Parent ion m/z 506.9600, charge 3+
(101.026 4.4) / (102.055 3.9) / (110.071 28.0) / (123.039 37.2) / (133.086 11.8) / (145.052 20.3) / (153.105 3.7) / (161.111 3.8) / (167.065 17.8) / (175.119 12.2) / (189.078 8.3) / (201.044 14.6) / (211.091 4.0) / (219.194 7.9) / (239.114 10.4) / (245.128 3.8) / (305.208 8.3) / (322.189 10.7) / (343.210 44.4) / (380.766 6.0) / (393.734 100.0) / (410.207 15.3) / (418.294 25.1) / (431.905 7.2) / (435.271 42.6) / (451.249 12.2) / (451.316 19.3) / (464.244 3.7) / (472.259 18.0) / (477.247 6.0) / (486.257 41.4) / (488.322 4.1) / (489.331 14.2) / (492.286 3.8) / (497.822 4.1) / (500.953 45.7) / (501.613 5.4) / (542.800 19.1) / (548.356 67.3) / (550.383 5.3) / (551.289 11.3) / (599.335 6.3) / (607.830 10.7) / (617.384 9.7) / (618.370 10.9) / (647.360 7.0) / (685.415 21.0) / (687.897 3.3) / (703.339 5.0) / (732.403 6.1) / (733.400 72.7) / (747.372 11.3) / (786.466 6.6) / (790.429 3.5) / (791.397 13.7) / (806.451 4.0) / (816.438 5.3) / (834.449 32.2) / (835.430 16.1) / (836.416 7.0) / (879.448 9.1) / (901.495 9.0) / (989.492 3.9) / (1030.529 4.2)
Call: [iTRAQ8plex]-LAEDTHLIFR, probability 99%
Mods: an iTRAQ 8-plex tag on the N-terminus
Monoisotopic mass: 1517.8509 Da
Bonds covered: 9 of 9
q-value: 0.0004
Measured neutral mass: 1517.858 Da
Peak labels:
y1: 175.119
y2: 322.189
y3: 435.271
y4: 548.356
y5: 685.415
y5++: 343.210
y6: 786.466
y6++: 393.734
y7: 901.495
y7++: 451.249
y8: 1030.529
y9++: 551.289
b1: 418.294
b2: 489.331
b3: 618.370
b4: 733.400
b5: 834.449
b6++: 486.257
b7++: 542.800
b8++: 599.335
b5-H2O: 816.438
b6-H2O++: 477.247
a5: 806.451
p-H2O+++: 500.953
int TH: 239.114
imm E: 102.055
imm H: 110.071

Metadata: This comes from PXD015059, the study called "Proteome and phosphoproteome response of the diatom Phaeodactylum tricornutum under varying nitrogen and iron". In terms of species, the sample is from Phaeodactylum tricornutum. Conditions of this sample: material: cells. Enzyme: trypsin. The instrument used was LTQ Orbitrap Velos.